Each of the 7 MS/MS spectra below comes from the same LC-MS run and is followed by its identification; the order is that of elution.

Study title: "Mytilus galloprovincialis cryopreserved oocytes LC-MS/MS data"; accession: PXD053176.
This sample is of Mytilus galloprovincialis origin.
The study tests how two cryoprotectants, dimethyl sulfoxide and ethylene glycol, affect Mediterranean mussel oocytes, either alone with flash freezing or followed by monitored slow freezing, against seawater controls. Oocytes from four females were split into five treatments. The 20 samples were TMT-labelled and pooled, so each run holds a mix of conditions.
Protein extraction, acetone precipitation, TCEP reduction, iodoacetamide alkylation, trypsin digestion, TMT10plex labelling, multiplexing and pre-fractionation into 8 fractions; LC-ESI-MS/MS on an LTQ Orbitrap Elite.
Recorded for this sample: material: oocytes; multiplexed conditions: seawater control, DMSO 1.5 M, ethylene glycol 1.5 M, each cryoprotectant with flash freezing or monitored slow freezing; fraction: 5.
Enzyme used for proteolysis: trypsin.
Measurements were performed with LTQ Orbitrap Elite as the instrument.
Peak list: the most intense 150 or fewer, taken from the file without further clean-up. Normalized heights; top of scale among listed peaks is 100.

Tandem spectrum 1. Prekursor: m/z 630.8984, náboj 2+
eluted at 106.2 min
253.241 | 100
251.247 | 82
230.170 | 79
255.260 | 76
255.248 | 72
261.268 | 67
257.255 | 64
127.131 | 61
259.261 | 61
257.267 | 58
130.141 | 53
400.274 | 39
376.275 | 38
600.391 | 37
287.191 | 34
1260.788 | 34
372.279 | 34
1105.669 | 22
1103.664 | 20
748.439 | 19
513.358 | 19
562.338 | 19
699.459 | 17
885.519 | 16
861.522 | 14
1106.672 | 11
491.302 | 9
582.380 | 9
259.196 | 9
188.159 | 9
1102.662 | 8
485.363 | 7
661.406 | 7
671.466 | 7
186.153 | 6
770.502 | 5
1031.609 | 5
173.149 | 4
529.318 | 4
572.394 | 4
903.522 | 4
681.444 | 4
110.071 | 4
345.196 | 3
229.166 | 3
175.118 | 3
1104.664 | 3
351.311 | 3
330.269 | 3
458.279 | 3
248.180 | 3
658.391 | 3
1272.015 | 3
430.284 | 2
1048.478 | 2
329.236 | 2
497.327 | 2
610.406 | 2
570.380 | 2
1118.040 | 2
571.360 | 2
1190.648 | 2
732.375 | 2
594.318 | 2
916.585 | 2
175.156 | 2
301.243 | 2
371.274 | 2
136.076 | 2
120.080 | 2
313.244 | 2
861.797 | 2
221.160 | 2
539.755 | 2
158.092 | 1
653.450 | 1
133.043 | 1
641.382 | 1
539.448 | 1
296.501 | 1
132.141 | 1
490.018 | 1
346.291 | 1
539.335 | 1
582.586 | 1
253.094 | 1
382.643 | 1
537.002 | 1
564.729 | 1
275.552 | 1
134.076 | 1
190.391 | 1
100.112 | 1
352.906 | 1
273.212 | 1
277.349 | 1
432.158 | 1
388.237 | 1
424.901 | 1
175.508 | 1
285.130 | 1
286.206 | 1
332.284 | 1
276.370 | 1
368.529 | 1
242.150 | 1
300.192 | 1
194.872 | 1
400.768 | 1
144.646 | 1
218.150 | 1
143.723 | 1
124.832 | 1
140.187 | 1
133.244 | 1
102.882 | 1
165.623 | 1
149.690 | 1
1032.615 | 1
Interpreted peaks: {"376.275": "y1", "491.302": "y2", "562.338": "y3", "661.406": "y4", "748.439": "y5", "861.522": "y6", "287.191": "b1", "400.274": "b2", "513.358": "b3", "600.391": "b4", "699.459": "b5", "770.502": "b6", "885.519": "b7", "582.380": "b4-18", "681.444": "b5-18", "259.196": "a1", "372.279": "a2", "485.363": "a3", "572.394": "a4", "671.466": "a5", "1260.788": "precursor", "300.192": "int(ISV)", "230.170": "tag ion", "127.131": "reporter", "130.141": "reporter"}
Suggested sequence: [TMT6plex]-GIISVADK[TMT6plex] - 99%
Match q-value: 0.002

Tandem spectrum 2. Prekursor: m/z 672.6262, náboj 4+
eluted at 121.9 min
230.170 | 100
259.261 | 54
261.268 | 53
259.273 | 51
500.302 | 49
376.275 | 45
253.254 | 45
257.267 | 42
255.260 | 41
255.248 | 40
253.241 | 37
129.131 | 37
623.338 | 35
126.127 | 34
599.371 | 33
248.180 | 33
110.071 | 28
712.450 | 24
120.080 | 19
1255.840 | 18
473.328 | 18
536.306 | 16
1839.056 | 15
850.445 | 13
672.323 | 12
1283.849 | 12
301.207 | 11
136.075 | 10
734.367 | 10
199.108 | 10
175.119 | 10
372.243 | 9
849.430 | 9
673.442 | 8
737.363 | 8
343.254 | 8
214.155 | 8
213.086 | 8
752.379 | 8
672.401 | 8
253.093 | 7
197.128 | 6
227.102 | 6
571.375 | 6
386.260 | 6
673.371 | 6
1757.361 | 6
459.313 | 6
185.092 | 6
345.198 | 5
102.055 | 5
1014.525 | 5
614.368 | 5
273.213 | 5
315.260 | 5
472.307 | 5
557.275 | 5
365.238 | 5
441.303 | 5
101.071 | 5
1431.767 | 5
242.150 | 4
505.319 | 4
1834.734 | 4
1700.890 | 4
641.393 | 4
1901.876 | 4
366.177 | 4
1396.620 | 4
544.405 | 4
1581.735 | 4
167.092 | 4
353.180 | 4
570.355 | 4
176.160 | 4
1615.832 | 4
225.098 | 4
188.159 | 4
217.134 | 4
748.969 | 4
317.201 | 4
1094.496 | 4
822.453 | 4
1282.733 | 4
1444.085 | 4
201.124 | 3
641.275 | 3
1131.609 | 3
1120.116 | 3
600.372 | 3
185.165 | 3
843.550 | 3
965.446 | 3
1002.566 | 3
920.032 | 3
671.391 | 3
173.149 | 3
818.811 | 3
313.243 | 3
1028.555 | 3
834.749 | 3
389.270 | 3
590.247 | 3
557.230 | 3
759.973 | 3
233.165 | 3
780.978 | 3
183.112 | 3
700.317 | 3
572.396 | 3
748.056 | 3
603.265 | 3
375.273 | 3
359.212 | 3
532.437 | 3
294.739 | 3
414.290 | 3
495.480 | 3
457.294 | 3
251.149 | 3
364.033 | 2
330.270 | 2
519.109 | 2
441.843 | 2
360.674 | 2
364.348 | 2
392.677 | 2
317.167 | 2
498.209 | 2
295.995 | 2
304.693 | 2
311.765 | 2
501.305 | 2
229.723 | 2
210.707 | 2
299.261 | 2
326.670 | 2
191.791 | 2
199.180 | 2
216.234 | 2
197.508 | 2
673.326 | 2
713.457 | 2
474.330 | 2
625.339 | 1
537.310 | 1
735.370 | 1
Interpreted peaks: {"376.275": "y1", "536.306": "y2", "623.338": "y3", "752.379": "y4", "849.430": "y5", "301.207": "b1", "372.243": "b2", "500.302": "b3", "599.371": "b4", "712.450": "b5", "1283.849": "b8", "1839.056": "b13", "920.032": "b13^2+", "734.367": "y4-18", "273.213": "a1", "472.307": "a3", "571.375": "a4", "1255.840": "a8", "572.396": "int(ITK[TMT6plex])", "671.391": "int(TK[TMT6plex]PD)", "101.071": "imm. Q", "102.055": "imm. E", "230.170": "tag ion", "126.127": "reporter", "129.131": "reporter", "501.305": "b3 isotope", "537.310": "y2 isotope", "600.372": "b4 isotope", "713.457": "b5 isotope", "735.370": "y4-18 isotope"}
Suggested sequence: [TMT6plex]-AAQVLITK[TMT6plex]PDIDDPESC[Carbamidomethyl]K[TMT6plex] - 99%
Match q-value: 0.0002

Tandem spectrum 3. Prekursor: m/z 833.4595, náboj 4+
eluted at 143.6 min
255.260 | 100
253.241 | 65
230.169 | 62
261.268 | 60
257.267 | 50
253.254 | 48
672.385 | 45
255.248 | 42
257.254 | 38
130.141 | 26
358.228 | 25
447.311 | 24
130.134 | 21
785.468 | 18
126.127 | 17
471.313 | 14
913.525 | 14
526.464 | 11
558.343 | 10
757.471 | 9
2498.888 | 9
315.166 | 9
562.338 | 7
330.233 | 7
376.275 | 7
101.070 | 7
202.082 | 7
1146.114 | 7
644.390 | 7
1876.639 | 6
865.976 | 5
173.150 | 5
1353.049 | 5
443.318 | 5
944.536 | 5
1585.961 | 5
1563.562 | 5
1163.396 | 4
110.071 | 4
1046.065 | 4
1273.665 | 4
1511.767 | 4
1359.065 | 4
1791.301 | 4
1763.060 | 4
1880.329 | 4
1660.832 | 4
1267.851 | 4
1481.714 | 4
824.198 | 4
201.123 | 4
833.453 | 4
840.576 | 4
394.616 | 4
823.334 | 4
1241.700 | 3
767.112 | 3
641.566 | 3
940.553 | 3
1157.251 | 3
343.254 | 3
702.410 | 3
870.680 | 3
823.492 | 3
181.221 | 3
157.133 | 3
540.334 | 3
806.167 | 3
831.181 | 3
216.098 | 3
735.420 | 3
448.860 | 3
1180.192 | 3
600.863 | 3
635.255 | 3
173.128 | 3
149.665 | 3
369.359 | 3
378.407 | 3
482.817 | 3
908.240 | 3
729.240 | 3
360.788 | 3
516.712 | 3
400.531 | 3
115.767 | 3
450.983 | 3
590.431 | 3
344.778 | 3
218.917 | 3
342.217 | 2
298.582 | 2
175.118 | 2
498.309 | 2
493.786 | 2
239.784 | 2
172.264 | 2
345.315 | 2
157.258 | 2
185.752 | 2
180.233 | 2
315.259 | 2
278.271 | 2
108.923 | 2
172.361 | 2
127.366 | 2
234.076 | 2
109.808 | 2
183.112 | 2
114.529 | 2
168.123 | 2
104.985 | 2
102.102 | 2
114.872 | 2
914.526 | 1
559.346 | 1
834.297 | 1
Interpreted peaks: {"376.275": "y1", "447.311": "y2", "562.338": "y3", "702.410": "y9^2+", "944.536": "y13^2+", "1273.665": "y19^2+", "358.228": "b1", "471.313": "b2", "558.343": "b3", "672.385": "b4", "785.468": "b5", "913.525": "b6", "1241.700": "b9", "600.863": "y7-17^2+", "540.334": "b3-18", "330.233": "a1", "443.318": "a2", "644.390": "a4", "757.471": "a5", "833.453": "precursor^4+", "315.166": "int(ISN)", "101.070": "imm. Q", "230.169": "tag ion", "126.127": "reporter", "130.134": "reporter", "130.141": "reporter", "559.346": "b3 isotope", "914.526": "b6 isotope"}
Suggested sequence: [TMT6plex]-QISNLQQSISDAEQRGENALK[TMT6plex]DAK[TMT6plex] - 99%
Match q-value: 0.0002

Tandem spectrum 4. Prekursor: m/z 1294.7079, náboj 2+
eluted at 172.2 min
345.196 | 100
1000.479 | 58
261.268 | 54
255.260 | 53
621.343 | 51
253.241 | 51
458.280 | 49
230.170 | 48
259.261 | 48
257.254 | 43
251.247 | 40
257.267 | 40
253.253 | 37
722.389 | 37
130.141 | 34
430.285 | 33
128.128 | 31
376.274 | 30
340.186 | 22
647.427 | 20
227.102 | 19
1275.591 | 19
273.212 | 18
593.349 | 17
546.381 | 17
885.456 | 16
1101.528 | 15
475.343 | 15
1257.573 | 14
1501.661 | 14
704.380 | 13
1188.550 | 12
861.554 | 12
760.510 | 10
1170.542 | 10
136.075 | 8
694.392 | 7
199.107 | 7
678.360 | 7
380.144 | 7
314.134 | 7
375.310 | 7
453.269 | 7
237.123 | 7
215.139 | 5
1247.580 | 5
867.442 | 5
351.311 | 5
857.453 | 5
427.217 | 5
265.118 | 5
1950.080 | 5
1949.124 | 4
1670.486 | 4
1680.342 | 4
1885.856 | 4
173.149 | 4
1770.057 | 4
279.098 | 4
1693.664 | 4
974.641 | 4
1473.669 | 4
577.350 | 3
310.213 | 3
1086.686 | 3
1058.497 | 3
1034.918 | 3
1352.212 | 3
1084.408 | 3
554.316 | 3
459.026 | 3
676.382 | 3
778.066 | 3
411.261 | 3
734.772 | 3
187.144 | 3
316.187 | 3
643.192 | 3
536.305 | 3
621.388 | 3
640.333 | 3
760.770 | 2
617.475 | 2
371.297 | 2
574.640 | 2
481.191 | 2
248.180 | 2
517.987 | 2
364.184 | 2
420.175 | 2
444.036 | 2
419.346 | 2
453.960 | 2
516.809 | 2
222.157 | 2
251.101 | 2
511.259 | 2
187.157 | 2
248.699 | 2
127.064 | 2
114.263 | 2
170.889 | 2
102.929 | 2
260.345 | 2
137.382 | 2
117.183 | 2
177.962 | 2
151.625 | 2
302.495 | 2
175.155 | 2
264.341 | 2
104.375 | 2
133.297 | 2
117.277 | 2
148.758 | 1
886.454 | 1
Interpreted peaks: {"376.274": "y1", "475.343": "y2", "546.381": "y3", "647.427": "y4", "760.510": "y5", "861.554": "y6", "974.641": "y7", "345.196": "b1", "458.280": "b2", "621.343": "b3", "722.389": "b4", "885.456": "b5", "1000.479": "b6", "1101.528": "b7", "1188.550": "b8", "1275.591": "b9", "704.380": "b4-18", "867.442": "b5-18", "1170.542": "b8-18", "1257.573": "b9-18", "430.285": "a2", "593.349": "a3", "694.392": "a4", "857.453": "a5", "187.144": "int(LT-28)", "199.107": "int(PE-28)", "215.139": "int(LT)", "227.102": "int(PE)", "237.123": "int(YT-28)", "251.101": "int(YD-28)", "265.118": "int(YT)", "279.098": "int(YD)", "314.134": "int(SPE)", "316.187": "int(TLT)", "340.186": "int(PEL)", "380.144": "int(TYD)", "427.217": "int(SPEL)", "453.269": "int(PELL)", "481.191": "int(TYDT)", "554.316": "int(PELLT)", "136.075": "imm. Y", "230.170": "tag ion", "128.128": "reporter", "130.141": "reporter", "886.454": "b5 isotope"}
Suggested sequence: [TMT6plex]-DIYTYDTSSPELLTLTAVK[TMT6plex] - 99%
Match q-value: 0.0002

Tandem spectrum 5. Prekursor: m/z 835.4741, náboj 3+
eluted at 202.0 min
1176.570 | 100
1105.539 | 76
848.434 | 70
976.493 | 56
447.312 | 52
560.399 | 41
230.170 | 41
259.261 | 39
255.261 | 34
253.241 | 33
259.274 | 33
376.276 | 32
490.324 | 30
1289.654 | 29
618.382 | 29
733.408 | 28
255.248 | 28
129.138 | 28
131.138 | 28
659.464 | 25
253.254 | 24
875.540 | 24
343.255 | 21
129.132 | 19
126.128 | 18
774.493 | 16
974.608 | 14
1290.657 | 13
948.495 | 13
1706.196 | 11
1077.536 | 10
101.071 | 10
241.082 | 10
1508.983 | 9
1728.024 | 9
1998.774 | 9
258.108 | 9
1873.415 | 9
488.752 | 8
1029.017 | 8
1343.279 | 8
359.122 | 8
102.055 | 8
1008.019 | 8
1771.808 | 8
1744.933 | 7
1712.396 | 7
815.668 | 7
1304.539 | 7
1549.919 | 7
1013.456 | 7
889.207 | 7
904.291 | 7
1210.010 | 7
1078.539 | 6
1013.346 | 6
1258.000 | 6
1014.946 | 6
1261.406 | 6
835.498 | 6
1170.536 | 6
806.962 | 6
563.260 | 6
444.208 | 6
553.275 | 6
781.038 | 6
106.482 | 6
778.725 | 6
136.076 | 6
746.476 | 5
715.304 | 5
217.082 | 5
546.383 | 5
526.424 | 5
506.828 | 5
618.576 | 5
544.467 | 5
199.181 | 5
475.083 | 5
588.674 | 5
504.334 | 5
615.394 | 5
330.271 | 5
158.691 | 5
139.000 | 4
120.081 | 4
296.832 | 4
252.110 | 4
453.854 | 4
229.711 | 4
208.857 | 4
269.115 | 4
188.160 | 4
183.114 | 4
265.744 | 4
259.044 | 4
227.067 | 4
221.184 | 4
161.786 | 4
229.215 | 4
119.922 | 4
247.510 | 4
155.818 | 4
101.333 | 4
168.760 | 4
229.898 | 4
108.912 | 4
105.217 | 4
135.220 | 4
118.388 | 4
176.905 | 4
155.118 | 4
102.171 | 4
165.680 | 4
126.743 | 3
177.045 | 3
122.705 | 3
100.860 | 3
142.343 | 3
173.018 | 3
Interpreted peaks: {"376.276": "y1", "447.312": "y2", "560.399": "y3", "659.464": "y4", "774.493": "y5", "875.540": "y6", "974.608": "y7", "343.255": "b1", "490.324": "b2", "618.382": "b3", "733.408": "b4", "848.434": "b5", "976.493": "b6", "1105.539": "b7", "1176.570": "b8", "1289.654": "b9", "948.495": "a6", "1077.536": "a7", "217.082": "int(TD)", "258.108": "int(QE)", "359.122": "int(QDD)", "444.208": "int(QVTD)", "101.071": "imm. Q", "102.055": "imm. E", "120.081": "imm. F", "230.170": "tag ion", "126.128": "reporter", "129.132": "reporter", "129.138": "reporter", "131.138": "reporter", "1078.539": "a7 isotope", "1290.657": "b9 isotope"}
Suggested sequence: [TMT6plex]-LFQDDQEALLQVTDVLAK[TMT6plex] - 99%
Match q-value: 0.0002

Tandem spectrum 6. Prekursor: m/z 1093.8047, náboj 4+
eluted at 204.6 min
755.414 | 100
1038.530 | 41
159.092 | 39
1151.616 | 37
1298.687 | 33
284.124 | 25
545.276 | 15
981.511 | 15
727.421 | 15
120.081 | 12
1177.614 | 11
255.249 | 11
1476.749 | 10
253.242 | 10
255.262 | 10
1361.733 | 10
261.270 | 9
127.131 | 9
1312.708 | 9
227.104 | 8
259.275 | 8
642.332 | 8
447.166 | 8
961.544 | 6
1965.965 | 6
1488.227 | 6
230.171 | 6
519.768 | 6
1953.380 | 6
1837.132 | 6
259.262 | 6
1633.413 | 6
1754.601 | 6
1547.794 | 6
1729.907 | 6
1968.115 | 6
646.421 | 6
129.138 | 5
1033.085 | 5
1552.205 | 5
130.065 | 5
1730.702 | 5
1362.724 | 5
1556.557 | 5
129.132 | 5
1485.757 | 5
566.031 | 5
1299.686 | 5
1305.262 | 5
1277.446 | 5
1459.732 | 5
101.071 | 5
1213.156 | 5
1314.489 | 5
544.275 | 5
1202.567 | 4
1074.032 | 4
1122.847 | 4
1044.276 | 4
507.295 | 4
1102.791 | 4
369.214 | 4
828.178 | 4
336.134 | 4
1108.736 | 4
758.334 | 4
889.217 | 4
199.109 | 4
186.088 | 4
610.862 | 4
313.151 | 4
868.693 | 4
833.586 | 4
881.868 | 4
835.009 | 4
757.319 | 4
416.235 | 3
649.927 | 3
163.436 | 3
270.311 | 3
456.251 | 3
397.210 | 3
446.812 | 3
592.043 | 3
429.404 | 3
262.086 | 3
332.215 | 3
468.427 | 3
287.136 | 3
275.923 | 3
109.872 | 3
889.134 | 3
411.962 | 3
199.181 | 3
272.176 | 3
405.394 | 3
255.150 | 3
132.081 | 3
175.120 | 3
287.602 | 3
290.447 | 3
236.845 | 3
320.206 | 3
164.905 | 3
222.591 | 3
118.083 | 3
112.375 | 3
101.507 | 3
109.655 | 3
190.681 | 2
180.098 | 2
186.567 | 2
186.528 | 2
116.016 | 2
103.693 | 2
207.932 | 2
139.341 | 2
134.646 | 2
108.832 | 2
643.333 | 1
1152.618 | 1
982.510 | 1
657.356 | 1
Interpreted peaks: {"175.120": "y1", "646.421": "y3", "961.544": "y5", "1177.614": "y7", "1361.733": "y9", "1476.749": "y10", "1547.794": "y11", "416.235": "b2", "545.276": "b3", "642.332": "b4", "755.414": "b5", "981.511": "b7", "1038.530": "b8", "1151.616": "b9", "1298.687": "b10", "1459.732": "y10-17", "727.421": "a5", "186.088": "int(GQ)", "199.109": "int(EP-28)", "227.104": "int(EP)", "262.086": "int(C[Carbamidomethyl]T)", "284.124": "int(PEG)", "287.136": "int(TGQ)", "313.151": "int(PSQ)", "397.210": "int(LPEG)", "447.166": "int(C[Carbamidomethyl]TGQ)", "544.275": "int(PEGLF)", "101.071": "imm. Q", "120.081": "imm. F", "159.092": "imm. W", "230.171": "tag ion", "127.131": "reporter", "129.132": "reporter", "129.138": "reporter", "643.333": "b4 isotope", "982.510": "b7 isotope", "1152.618": "b9 isotope", "1299.686": "b10 isotope", "1362.724": "y9 isotope"}
Suggested sequence: [TMT6plex]-GEEPLPEGLFWLLC[Carbamidomethyl]TGQVPSQEQADAISEEWNK[TMT6plex]R - 90%
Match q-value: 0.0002

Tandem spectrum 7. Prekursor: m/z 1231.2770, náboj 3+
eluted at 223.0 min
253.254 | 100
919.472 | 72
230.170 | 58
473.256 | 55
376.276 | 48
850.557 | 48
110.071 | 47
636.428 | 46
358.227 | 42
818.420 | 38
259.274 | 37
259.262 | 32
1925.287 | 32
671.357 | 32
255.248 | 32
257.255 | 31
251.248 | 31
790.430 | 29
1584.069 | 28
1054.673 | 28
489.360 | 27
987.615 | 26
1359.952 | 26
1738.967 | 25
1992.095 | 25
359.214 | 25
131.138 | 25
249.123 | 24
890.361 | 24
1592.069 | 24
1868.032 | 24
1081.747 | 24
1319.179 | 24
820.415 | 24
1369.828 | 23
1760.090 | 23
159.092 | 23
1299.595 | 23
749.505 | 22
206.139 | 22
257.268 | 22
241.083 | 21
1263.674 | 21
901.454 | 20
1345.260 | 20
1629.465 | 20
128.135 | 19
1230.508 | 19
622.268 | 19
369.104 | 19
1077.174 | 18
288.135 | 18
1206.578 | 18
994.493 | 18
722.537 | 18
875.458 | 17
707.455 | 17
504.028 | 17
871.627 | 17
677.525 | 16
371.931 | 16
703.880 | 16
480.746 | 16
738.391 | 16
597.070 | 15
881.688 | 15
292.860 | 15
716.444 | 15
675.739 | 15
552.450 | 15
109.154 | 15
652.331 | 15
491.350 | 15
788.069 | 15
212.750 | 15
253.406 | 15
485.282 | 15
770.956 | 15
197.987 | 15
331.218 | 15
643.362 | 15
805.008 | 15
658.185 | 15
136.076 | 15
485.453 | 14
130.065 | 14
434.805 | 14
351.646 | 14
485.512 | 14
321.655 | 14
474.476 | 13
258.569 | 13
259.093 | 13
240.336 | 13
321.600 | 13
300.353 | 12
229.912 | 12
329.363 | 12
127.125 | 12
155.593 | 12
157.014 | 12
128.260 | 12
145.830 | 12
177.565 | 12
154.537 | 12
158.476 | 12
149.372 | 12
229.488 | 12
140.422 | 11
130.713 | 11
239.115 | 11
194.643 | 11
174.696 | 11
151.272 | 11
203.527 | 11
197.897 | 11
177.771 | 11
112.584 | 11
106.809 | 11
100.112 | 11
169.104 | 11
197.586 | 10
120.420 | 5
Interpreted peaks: {"376.276": "y1", "489.360": "y2", "636.428": "y3", "749.505": "y4", "850.557": "y5", "987.615": "y6", "359.214": "b1", "473.256": "b2", "671.357": "b4", "818.420": "b5", "919.472": "b6", "901.454": "b6-18", "331.218": "a1", "643.362": "a4", "790.430": "a5", "110.071": "imm. H", "136.076": "imm. Y", "159.092": "imm. W", "230.170": "tag ion", "127.125": "reporter", "128.135": "reporter", "131.138": "reporter"}
Suggested sequence: [TMT6plex]-ENPTFTWTFEEEEEDTDYLVHTLFLK[TMT6plex] - 90%
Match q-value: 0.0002